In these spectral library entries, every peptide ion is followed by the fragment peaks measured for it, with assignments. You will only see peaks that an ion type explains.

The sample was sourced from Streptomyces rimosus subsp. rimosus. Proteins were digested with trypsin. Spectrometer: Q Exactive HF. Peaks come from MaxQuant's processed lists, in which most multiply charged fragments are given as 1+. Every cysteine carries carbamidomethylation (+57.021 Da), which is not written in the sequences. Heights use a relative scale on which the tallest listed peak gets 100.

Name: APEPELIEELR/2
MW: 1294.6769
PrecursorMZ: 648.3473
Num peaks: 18
102.056 15 immonium E
141.103 23 a2
169.098 28 b2
175.120 15 y1
199.108 14 internal-PE-28
199.181 8 internal-LI-28
227.103 27 internal-PE
227.176 6 internal-LI
288.204 10 y2
298.141 11 b3
340.188 6 internal-PEL
417.249 5 y3
546.290 11 y4
659.377 14 y5
772.460 18 y6
901.504 9 y7
998.555 100 y8
1127.599 16 y9
Match confidence: high, 99%

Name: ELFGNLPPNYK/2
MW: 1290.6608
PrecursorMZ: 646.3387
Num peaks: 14
102.056 13 a1
120.081 88 immonium F
129.103 22 y1-18
130.087 8 y1-17
136.076 21 immonium Y
147.113 13 y1
215.140 44 a2
243.134 13 b2
319.141 18 internal-FGN
521.272 17 y4
618.326 100 y5
731.414 10 y6
902.474 17 y8
1049.541 11 y9
Match confidence: high, 99%

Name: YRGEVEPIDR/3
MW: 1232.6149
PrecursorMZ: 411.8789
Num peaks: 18
86.097 71 immonium L/I
102.056 39 immonium E
112.088 9 immonium R-17
136.076 40 immonium Y
158.093 9 y1-17
175.120 79 y1
183.150 13 internal-PI-28
211.144 9 internal-PI
290.146 12 y2
403.232 22 y3
478.241 12 a4
500.285 100 y4
506.237 56 b4
577.311 23 a5
605.306 26 b5
611.319 9 y5-18
706.356 8 a6
734.348 9 b6
Match confidence: high, 99%

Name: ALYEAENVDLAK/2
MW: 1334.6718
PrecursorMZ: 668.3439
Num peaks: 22
129.103 9 y1-18
130.087 8 y1-17
136.076 100 immonium Y
147.113 16 y1
157.134 50 a2
185.129 26 b2
201.087 4 internal-EA
218.151 7 y2
265.119 25 internal-YE-28
293.114 23 internal-YE
329.147 4 internal-NVD
331.235 10 y3
348.193 6 b3
364.151 7 internal-YEA
446.262 16 y4
545.329 6 y5
659.376 13 y6
788.418 15 y7
859.454 47 y8
970.484 8 y9-18
988.497 27 y9
1151.561 21 y10
Match confidence: high, 99%

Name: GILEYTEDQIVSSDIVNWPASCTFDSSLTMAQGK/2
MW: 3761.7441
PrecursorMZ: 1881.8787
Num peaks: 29
315.165 3 y3-17
332.193 6 y3
403.230 13 y4
413.240 3 b4
534.272 9 y5
635.319 14 y6
748.402 6 y7
835.438 8 y8
922.466 23 y9
1031.467 9 b9-18
1037.494 11 y10
1049.478 13 b9
1144.551 8 b10-18
1162.565 14 b10
1184.566 8 y11
1243.618 4 b11-18
1261.634 7 b11
1285.611 9 y12
1445.642 9 y13
1532.677 17 y14
1603.711 6 y15
1683.745 8 y16-17
1700.764 100 y16
1886.844 25 y17
2099.973 4 y19
2213.044 5 y20
2328.066 4 y21
2502.128 17 y23
2601.194 9 y24
Match confidence: high, 99%